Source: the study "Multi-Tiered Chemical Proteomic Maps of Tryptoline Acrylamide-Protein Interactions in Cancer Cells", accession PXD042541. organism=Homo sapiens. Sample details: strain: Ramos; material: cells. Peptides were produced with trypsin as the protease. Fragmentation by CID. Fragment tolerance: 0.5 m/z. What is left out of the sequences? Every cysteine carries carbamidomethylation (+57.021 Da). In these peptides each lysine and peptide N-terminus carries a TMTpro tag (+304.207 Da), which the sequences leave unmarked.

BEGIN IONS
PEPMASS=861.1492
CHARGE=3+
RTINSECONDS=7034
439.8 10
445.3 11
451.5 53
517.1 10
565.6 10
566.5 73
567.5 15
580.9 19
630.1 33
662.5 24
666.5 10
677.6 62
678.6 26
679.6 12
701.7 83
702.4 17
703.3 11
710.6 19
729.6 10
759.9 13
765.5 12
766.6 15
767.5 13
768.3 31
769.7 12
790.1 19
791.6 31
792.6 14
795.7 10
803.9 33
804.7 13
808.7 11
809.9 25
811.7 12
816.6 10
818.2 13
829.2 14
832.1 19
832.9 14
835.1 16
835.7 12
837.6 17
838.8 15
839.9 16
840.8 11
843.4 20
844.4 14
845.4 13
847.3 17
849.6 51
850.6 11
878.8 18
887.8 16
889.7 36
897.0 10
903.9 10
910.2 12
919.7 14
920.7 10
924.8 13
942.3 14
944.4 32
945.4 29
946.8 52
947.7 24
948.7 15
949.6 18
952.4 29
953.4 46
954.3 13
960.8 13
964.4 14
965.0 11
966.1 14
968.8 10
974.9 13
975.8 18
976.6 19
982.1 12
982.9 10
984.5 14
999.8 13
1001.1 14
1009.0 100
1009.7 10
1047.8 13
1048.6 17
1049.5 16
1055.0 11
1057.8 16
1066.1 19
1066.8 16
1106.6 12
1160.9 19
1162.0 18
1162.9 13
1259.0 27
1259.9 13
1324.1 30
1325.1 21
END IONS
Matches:
* EEGLSQVLSTASEGPLIDK [high]
Calculated monoisotopic mass: 2580.4144 Da; Explained intensity: 26%; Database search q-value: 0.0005; From protein: Protein angel homolog 1 (ANGEL1, Q9UNK9); Position in protein: 66-84; Species: Homo sapiens; Precursor neutral mass: 2580.426 Da; Order not shown by the fragments: E1-V7, L8-A11, S12-E13, P15-I17
Fragment assignments: 451.5 y1, 566.5 y2, 567.5 y2 13C, 701.7 b11-H2O^2+, 710.6 b11^2+, 768.3 y12^2+, 847.3 b14^2+, 889.7 y5, 946.8 y6, 947.7 y6 13C, 1009.0 b17^2+, 1047.8 b7